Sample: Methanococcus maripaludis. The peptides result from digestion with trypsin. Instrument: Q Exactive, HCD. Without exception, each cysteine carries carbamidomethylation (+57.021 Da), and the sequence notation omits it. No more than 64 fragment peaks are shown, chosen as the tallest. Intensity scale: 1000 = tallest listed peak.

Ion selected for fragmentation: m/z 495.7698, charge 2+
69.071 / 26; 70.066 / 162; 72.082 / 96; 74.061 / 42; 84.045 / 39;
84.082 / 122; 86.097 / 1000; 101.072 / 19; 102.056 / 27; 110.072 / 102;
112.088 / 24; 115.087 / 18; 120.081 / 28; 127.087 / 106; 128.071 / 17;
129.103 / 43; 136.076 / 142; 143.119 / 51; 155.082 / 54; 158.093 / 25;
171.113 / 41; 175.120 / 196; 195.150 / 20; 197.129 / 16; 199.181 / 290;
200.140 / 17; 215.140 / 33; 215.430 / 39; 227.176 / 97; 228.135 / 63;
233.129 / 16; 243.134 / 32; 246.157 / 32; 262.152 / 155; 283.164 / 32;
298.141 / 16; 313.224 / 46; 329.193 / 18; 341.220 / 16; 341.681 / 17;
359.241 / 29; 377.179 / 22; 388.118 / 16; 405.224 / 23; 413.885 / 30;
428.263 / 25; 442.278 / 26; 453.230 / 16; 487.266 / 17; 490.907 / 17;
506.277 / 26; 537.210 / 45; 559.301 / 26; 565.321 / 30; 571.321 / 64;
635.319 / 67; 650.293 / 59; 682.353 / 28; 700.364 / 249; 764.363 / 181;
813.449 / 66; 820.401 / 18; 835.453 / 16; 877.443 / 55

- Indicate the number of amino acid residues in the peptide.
  The peptide has 8 residues.

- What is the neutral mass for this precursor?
  The expression (m/z − 1.00728) × 2 evaluates to 989.525 Da.

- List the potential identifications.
  ILEEM(ox)IAR (confidence 0.99)

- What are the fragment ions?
  86.10 is L/I immonium, 199.18 is a2, 700.36 is y6-CH4SO, 175.12 is y1, 764.36 is y6, 227.18 is b2, 635.32 is y5, 813.45 is y7-CH4SO, 571.32 is y5-CH4SO, 877.44 is y7, 84.05 is E-H2O immonium, 215.14 is internal LE-CO, 246.16 is y2, 243.13 is internal LE, 359.24 is y3, 102.06 is E immonium, 506.28 is y4, 442.28 is y4-CH4SO, 158.09 is y1-NH3, 112.09 is R-NH3 immonium

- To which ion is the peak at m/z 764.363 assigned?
  Identity of m/z 764.363: y6 - the last 6 residues (EEMIAR), charge 1+.

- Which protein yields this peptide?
  Flagellar protein FlaI (HNP86_000052, A0A7J9NRD8), residues 512 to 519 (not unique: other genes encoding it, 8).

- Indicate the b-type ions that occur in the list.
  b2.

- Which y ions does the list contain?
  y1, y2, y3, y4, y5, y6 and y7.